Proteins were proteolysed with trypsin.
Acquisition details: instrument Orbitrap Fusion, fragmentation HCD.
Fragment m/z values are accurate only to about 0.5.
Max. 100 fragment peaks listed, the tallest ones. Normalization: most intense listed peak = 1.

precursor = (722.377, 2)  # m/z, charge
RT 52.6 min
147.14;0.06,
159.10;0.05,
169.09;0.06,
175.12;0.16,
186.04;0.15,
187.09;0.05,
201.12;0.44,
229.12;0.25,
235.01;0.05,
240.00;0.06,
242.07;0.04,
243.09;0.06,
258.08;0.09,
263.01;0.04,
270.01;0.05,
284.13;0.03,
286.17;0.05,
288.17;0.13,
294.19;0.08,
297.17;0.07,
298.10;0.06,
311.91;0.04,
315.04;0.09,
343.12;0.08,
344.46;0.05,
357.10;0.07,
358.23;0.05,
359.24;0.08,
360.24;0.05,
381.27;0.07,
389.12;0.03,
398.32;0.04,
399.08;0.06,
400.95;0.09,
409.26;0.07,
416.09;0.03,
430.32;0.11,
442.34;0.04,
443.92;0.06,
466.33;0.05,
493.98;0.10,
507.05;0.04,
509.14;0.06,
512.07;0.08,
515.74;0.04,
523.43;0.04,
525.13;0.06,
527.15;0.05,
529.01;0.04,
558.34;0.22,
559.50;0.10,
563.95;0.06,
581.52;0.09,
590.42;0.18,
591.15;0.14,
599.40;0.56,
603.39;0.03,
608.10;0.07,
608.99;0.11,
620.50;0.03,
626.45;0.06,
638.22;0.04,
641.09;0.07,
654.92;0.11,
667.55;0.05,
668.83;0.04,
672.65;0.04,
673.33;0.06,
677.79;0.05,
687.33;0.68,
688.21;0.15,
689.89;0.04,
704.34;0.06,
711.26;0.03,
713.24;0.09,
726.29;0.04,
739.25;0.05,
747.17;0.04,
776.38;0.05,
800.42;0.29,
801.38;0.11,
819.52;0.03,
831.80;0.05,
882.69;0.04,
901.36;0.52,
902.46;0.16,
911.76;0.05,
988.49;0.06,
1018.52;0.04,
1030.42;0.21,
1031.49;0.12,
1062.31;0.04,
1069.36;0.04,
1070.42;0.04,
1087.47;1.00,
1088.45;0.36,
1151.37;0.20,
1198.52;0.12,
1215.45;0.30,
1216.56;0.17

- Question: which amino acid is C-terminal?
  Arginine, R.

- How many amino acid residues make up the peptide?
  Peptide length = 13 residues.

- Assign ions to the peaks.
  175.12 y1 +R, 288.17 y2 +L, 359.24 y3 +A, 430.32 y4 +A, 558.34 y5 +Q, 687.33 y6 +E, 800.42 y7 +L, 400.95 y7²⁺, 901.36 y8 +T, 1030.42 y9 +E, 515.74 y9²⁺, 1087.47 y10 +G, 1215.45 y11 +Q, 229.12 b2 +VE, 357.10 b3 +Q, 1198.52 y11-NH3, 599.40 y11-H2O²⁺, 525.13 b5-H2O, 739.25 b7-H2O, 201.12 a2, 713.24 p-H2O²⁺, 559.50 y5 M+1, 688.21 y6 M+1, 801.38 y7 M+1, 902.46 y8 M+1, 1031.49 y9 M+1, 1088.45 y10 M+1, 1216.56 y11 M+1

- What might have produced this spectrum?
  VEQGETLEQAALR (confidence 99%)

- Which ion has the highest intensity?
  Identity of m/z 1087.47: y10 - the last 10 residues (GETLEQAALR), charge 1+.

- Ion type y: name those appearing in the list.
  y1, y2, y3, y4, y5, y6, y7, y8, y9, y10 and y11.